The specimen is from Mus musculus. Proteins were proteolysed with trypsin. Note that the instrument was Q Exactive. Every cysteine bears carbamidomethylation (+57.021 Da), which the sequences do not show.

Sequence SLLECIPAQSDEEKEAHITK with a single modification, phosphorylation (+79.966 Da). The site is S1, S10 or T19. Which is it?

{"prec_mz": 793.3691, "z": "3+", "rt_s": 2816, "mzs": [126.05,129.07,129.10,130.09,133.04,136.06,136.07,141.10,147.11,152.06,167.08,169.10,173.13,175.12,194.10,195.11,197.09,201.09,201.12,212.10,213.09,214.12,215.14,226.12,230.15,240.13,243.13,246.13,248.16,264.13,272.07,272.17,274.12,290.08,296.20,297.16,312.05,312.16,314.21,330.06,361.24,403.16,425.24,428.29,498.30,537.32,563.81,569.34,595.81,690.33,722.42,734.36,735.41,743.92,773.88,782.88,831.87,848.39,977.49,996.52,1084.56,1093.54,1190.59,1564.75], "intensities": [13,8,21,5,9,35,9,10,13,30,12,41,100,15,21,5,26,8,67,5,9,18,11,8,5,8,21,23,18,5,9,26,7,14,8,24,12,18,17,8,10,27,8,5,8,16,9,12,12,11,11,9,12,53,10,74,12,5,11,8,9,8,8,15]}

Supporting ion data: b2 at 201.12 and b3 at 314.21. Fit: S10, not S1. Placement on S10 fits y2 at 248.16, y3 at 361.24 and y5 at 569.34; placement on T19 does not. Assigned site S10: SLLECIPAQS[+79.9663]DEEKEAHITK.

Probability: 99%
Ion assignments: 147.11 [y1 +K], 248.16 [y2 +T], 361.24 [y3 +I], 498.30 [y4 +H], 569.34 [y5 +A], 1084.56 [y9], 831.87 [y14++], 201.12 [b2 +SL], 314.21 [b3 +L], 129.10 [y1-H2O], 130.09 [y1-NH3], 230.15 [y2-H2O], 734.36 [y13-H3PO4++], 1564.75 [y14-H3PO4], 782.88 [y14-H3PO4++], 296.20 [b3-H2O], 425.24 [b4-H2O], 173.13 [a2], 297.16 [int PAQ], 403.16 [int LEC], 133.04 [immonium C(cam)]